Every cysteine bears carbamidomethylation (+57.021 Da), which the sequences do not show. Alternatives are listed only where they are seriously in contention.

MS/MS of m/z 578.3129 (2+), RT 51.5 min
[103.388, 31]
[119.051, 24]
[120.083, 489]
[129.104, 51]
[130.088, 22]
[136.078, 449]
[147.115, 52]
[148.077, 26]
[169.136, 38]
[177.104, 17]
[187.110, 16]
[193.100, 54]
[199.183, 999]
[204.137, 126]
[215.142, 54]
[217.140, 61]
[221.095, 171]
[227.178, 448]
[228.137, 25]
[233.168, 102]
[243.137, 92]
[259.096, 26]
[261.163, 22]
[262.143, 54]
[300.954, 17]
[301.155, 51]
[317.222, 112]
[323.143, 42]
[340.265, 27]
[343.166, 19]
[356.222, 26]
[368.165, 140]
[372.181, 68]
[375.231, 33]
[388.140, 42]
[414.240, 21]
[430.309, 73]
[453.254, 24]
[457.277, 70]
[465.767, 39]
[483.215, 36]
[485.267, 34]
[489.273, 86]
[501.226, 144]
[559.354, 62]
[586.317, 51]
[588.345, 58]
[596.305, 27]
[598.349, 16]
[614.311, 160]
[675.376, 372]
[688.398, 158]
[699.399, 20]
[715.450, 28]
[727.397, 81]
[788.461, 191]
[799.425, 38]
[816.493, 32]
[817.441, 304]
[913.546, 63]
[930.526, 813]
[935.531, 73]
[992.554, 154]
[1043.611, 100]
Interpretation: YGFISVNLDK
How sure: 99%
Other candidates: none found
Modifications: none | Molecular formula: C54H82N12O16 | Calculated monoisotopic mass: 1154.5972 Da | Source protein: Glycoside hydrolase family 1 protein (RAK27_00820, A0AAW9JNN0) | Location: 432-441 | Stretches of unproven order: none
Matched peaks: 147.12 y1; 262.14 y2; 375.23 y3; 489.27 y4; 588.35 y5; 675.38 y6; 788.46 y7; 935.53 y8; 992.55 y9; 221.10 b2; 368.17 b3; 129.10 y1-H2O; 130.09 y1-NH3; 193.10 a2; 301.16 internal SVN; 343.17 internal NLD; 414.24 internal ISVN; 120.08 F immonium; 136.08 Y immonium

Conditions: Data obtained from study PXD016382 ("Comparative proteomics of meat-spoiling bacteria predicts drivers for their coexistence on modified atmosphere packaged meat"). Cleaved with trypsin. The peptide ions were fragmented by HCD; the mass spectrometer was Q Exactive HF-X.